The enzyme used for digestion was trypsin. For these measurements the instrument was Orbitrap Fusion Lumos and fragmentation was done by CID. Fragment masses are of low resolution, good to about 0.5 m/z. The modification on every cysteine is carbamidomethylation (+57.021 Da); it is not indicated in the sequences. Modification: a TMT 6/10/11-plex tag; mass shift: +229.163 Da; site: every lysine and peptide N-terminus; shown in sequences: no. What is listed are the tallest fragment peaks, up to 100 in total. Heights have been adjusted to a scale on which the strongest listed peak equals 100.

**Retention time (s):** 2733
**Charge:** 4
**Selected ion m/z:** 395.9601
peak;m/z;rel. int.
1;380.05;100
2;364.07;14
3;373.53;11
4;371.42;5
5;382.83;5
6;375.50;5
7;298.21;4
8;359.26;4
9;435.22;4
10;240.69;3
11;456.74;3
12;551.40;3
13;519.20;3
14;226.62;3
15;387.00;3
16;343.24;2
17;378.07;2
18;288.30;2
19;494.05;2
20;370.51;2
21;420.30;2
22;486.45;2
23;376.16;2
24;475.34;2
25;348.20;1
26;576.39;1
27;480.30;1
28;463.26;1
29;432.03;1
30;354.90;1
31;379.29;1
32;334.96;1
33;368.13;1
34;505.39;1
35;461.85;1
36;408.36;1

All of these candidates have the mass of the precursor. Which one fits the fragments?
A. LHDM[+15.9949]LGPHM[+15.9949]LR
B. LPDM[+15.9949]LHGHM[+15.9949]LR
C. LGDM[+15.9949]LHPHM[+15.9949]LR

Answer: A, LHDM[+15.9949]LGPHM[+15.9949]LR. How many b and y ions does each candidate match? 17 for A, 6 for B and 8 for C.

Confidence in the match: 0.99
Ion assignments:
240.69 b2++
298.21 b3++
343.24 b1
364.07 y6++
435.22 y3
456.74 b6++
551.40 y9++